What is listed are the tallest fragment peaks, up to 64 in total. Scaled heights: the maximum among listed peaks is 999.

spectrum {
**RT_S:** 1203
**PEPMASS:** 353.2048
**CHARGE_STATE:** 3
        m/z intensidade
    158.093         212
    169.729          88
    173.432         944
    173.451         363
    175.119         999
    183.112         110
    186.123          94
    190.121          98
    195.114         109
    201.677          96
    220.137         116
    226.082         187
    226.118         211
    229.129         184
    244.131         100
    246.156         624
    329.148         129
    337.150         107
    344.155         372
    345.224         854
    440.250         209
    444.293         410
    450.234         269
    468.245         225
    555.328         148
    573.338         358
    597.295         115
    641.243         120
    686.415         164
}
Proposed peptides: {"QDKIEVVAR": 0.99}
Modified residues: none
Theoretical neutral mass: 1056.5928 Da
Mass error: -0.2 ppm
Explained intensity: 56%
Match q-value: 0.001
Species: Clostridioides difficile
Precursor neutral mass: 1056.593 Da
Stretches of unproven order: Q1-K3
Identified fragments:
158.09,y1-NH3
175.12,y1
226.08,b2-H2O
229.13,y2-NH3
244.13,int DK
246.16,y2
345.22,y3
444.29,y4
468.25,b4-NH3
555.33,y5-H2O
573.34,y5
686.42,y6

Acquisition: Species sampled: Clostridioides difficile 630. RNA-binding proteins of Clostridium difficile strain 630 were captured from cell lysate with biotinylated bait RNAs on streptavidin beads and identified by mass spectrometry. For digestion, trypsin was used. Instrument and fragmentation method: Orbitrap Fusion, HCD.